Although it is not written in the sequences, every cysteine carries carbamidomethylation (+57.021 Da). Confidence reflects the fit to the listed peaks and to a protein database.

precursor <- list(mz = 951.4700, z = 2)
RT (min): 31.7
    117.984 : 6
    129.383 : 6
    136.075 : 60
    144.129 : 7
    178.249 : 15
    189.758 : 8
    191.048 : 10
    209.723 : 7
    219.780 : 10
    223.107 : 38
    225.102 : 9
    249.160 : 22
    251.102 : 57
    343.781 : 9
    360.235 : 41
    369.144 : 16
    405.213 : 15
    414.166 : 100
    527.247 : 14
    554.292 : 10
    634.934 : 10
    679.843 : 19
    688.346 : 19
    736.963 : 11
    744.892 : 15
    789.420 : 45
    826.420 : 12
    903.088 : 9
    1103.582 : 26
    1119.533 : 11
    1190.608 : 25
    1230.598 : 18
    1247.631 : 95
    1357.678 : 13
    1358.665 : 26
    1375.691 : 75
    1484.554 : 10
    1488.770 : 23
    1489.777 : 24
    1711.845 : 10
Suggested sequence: SYYIQGSSNISNLDGRK (prob. 0.99)
PTMs: none | Formula: C81H128N24O29 | Calculated monoisotopic mass: 1900.9279 Da | Intensity explained: 80% | Backbone bonds with an ion: 8 of 16 | Observed mass: 1900.925 Da | Residues the ladder does not order: S1-Y2, S8-I10, S11-D14, G15-K17
Fragment annotation:
mz,ion
136.075,imm Y
223.107,a2
251.102,b2
360.235,y3
405.213,internal YIQ
414.166,b3
527.247,b4
679.843,y13-NH3 2+
688.346,y13 2+
744.892,y14 2+
789.420,y7
826.420,y15 2+
1103.582,y10
1190.608,y11
1230.598,y12-NH3
1247.631,y12
1357.678,y13-H2O
1358.665,y13-NH3
1375.691,y13
1488.770,y14
1489.777,y14 isotope

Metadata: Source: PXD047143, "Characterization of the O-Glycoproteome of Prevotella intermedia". Sample species: Prevotella intermedia ATCC 25611 = DSM 20706. Recorded for this sample: strain: ATCC 25611. Enzyme: trypsin. Instrument for these spectra: Orbitrap Fusion Lumos.